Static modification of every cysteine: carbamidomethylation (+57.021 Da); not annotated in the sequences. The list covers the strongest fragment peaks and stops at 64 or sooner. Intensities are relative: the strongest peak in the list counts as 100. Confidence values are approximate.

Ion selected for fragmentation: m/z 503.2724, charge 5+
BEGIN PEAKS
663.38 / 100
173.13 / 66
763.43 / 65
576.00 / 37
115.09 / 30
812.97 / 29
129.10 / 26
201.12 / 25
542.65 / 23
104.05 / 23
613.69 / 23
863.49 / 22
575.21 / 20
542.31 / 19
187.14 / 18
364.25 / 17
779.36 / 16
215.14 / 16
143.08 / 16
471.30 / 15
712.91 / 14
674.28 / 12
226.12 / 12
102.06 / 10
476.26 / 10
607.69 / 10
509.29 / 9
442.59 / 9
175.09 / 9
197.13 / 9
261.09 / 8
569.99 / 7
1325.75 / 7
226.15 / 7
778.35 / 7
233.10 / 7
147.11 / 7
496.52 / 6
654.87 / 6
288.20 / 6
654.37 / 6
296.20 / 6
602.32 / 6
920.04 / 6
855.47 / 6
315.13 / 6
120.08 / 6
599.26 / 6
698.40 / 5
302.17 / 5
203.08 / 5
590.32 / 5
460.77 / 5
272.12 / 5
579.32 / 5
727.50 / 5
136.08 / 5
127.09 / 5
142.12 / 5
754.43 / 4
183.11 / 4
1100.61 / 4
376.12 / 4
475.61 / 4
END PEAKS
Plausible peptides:
  AAMEN(+0.98)GVLTVTVPKEEDKKPQVK (0.95)
Chemical formula: C109H186N28O37S
Explained intensity: 82%
Bond coverage: 11 of 22
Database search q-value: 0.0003
Measured neutral mass: 2511.326 Da
Matched peaks:
mz,ion
102.06,imm E
104.05,imm M
115.09,a2
129.10,y1-H2O
143.08,b2
147.11,y1
173.13,int(TV-CO)
183.11,int(TV-H2O)
187.14,int(LT-CO)
197.13,int(VP)
201.12,int(TV)
215.14,int(LT)
226.12,int(PQ)
233.10,int(ME-CO)
261.09,int(ME)
272.12,int(N(+0.98)GV)
302.17,int(TVT)
364.25,y6(2+)
376.12,int(MEN(+0.98))
442.59,y11(3+)
471.30,y4
475.61,y12(3+)
509.29,y13(3+)
542.31,y14(3+)
542.65,y14(3+)+i
575.21,b6
576.00,y15(3+)
613.69,y16(3+)
654.37,y11-H2O(2+)
654.87,y11-H2O(2+)+i
663.38,y11(2+)
674.28,b7
712.91,y12(2+)
754.43,y13-H2O(2+)
763.43,y13(2+)
812.97,y14(2+)
863.49,y15(2+)
920.04,y16(2+)
1325.75,y11

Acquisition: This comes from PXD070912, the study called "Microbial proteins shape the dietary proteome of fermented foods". Protein digestion was performed with trypsin. The instrument in this experiment was Orbitrap Exploris 480; ions were fragmented by HCD.